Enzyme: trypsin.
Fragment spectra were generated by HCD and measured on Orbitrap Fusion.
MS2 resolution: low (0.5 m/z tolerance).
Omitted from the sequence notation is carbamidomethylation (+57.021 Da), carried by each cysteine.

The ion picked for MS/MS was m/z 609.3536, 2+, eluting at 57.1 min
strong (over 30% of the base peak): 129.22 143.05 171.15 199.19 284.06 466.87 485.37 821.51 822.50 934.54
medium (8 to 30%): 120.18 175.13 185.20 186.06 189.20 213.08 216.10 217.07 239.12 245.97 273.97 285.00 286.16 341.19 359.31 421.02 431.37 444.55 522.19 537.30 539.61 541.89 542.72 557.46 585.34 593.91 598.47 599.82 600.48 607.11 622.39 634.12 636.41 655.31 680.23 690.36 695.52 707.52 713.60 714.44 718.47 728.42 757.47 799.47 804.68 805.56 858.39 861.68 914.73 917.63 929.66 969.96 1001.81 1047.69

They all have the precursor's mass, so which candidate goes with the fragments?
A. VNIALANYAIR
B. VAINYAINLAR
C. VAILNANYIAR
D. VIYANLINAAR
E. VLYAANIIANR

Choice C, VAILNANYIAR. The b and y ions that match come to 5 for A, 7 for B, 11 for C, 4 for D and 4 for E.

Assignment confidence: very high, 99%
Ion assignments: 143.05 = a2; 171.15 = b2; 175.13 = y1; 284.06 = b3; 359.31 = y3; 600.48 = precursor-H2O^2+; 636.41 = y5; 690.36 = y6-NH3; 707.52 = y6; 821.51 = y7; 822.50 = y7 iso1; 934.54 = y8; 1047.69 = y9